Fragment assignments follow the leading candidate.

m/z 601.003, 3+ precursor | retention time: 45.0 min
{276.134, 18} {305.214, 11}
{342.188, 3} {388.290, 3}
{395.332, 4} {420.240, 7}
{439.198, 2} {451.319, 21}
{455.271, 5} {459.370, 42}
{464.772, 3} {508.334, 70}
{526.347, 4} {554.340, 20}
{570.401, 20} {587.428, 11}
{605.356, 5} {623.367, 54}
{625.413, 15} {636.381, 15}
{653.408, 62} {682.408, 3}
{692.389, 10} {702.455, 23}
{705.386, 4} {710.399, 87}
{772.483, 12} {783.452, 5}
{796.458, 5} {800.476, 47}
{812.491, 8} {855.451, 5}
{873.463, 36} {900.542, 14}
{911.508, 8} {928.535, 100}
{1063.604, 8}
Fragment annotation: 276.134 is int(FQ) | 305.214 is tag ion | 342.188 is b3 | 439.198 is int(FQY) | 451.319 is y1 | 455.271 is b4 | 464.772 is b8 2+ | 526.347 is a5 | 554.340 is b5 | 605.356 is y3-H2O | 623.367 is y3 | 625.413 is a6 | 636.381 is b6-NH3 | 653.408 is b6 | 692.389 is y4-H2O | 710.399 is y4 | 772.483 is a7 | 783.452 is b7-NH3 | 800.476 is b7 | 855.451 is y5-H2O | 873.463 is y5 | 900.542 is a8 | 911.508 is b8-NH3 | 928.535 is b8
Call: QGRIVVFQYSDGK[+304.2071]
How sure: confident
Modifications: a TMTpro tag on K13; Backbone bonds with an ion: 9 of 12; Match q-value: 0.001; Protein: DNA damage-binding protein 1 (DDB1, Q16531); Residues: 845-857; Measured neutral mass: 1799.987 Da; Order not shown by the fragments: Q1-R3, D11-G12

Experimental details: Organism(s): Homo sapiens. The sample: run type: fraction series; extract: whole proteome (no phospho-enrichment); tmt channels: vehicle (DMSO) or ALK inhibitor (AL1), monoculture or coculture with fibroblasts, 4 replicates each; fraction: 14. Peptides were generated by digestion with trypsin. Instrument: Q Exactive.